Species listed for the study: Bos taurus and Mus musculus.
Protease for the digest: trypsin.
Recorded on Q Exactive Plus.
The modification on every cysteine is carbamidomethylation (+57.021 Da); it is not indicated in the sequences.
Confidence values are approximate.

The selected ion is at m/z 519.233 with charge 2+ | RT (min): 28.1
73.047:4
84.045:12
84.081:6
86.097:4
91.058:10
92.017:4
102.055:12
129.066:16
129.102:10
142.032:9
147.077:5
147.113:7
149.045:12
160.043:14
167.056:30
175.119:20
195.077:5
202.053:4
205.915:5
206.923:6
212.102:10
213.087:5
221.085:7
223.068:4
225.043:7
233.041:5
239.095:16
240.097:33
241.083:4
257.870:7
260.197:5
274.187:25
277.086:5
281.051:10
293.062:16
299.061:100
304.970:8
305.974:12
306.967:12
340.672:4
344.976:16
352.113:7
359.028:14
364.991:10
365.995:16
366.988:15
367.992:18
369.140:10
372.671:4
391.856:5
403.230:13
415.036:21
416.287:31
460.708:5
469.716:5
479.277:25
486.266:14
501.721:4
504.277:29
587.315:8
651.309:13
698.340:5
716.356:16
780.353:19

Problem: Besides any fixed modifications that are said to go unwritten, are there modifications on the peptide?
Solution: Modified: yes (oxidation on M4).

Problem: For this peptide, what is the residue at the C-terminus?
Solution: The residue is arginine (R).

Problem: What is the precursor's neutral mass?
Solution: It comes to 1036.451 Da, via (m/z − 1.00728) × 2.

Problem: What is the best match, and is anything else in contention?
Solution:
- EQEM[Oxidation]TEVR [0.99]

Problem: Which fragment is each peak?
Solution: E-H2O immonium (84.045), a1 (102.055), y1 (175.119), b2-H2O (240.097), b2-NH3 (241.083), y2 (274.187), b3-H2O (369.140), y3 (403.230), y4-H2O (486.266), y4 (504.277), y5-CH4SO (587.315), y5 (651.309), y6-CH4SO (716.356), y6 (780.353)